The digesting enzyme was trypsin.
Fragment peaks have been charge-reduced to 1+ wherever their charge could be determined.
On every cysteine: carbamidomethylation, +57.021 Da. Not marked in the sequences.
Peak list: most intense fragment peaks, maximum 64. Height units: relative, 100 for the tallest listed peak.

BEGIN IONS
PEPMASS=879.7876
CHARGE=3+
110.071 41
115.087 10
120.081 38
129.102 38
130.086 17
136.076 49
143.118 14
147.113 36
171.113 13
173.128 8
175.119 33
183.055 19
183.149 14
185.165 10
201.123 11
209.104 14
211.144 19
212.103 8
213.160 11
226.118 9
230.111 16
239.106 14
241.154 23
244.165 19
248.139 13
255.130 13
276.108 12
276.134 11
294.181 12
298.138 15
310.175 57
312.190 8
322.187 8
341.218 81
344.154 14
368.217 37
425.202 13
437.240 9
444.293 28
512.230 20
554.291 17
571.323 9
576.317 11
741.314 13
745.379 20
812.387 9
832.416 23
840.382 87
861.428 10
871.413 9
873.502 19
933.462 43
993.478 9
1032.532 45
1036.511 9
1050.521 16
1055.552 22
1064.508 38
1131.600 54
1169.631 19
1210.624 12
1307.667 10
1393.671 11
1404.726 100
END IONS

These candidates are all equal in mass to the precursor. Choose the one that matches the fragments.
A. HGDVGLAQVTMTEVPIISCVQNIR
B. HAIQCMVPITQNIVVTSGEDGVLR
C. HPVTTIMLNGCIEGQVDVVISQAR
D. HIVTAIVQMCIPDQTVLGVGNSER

Option: B; peptide: HAIQCMVPITQNIVVTSGEDGVLR.

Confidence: 99%
Interpreted peaks: imm H 110.071, y1 175.119, b2 209.104, internal PIT-H2O 294.181, internal PIT 312.190, b3 322.187, internal TQN 344.154, y4 444.293, internal PITQN 554.291, b6 741.314, y7 745.379, a7 812.387, y8 832.416, b7 840.382, y9 933.462, y10 1032.532, b9 1050.521, y11 1131.600, b12 1393.671